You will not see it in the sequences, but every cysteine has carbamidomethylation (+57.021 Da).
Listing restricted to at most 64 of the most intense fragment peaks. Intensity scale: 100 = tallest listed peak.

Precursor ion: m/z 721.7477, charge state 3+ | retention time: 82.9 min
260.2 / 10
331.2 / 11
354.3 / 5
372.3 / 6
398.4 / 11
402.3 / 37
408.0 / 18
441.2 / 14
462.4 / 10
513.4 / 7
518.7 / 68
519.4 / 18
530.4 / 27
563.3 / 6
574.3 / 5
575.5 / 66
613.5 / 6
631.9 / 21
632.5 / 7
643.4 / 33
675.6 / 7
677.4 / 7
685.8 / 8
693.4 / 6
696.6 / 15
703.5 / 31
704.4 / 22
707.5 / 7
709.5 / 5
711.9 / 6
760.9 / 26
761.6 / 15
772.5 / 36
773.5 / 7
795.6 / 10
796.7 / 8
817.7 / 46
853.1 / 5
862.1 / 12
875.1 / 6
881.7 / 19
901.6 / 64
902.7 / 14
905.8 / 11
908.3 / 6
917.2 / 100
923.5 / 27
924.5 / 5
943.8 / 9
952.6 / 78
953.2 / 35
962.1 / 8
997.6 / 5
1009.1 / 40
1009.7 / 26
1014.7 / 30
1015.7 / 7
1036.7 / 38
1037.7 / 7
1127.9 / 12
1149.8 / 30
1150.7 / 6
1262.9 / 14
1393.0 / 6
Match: (+26)-ITLSPEGAQLLLEEIQAALK
Reliability: low, 60%
Other candidates: none
Labelled peaks: 260.2 y2+ | 331.2 y3+ | 402.3 y4+ | 530.4 y5+ | 643.4 y6+ | 772.5 y7+ | 901.6 y8+ | 1014.7 y9+ | 1127.9 y10+ | 862.1 y16++ | 905.8 y17++ | 962.1 y18++ | 354.3 b3+ | 441.2 b4+ | 795.6 b8+ | 398.4 b8++ | 923.5 b9+ | 462.4 b9++ | 1036.7 b10+ | 518.7 b10++ | 1149.8 b11+ | 575.5 b11++ | 1262.9 b12+ | 631.9 b12++ | 696.6 b13++ | 760.9 b14++ | 817.7 b15++ | 881.7 b16++ | 917.2 b17++ | 952.6 b18++ | 1009.1 b19++ | 513.4 y5-NH3+ | 997.6 y9-NH3+ | 853.1 y16-H2O++ | 707.5 b7-NH3+ | 908.3 b17-H2O++ | 943.8 b18-H2O++ | 773.5 y7+ M+1 | 902.7 y8+ M+1 | 924.5 b9+ M+1 | 1015.7 y9+ M+1 | 1037.7 b10+ M+1 | 1150.7 b11+ M+1

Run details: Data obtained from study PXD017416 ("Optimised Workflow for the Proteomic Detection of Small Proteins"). The sample was sourced from Bacillus subtilis subsp. subtilis str. 168. The sample: strain: 168 trp+; material: cells (intracellular proteins); extract: Lys-C digest; method: LTQ Orbitrap Elite, CID. Note that fragmentation was by CID. Low-resolution MS/MS; allow 0.5 m/z on fragment masses.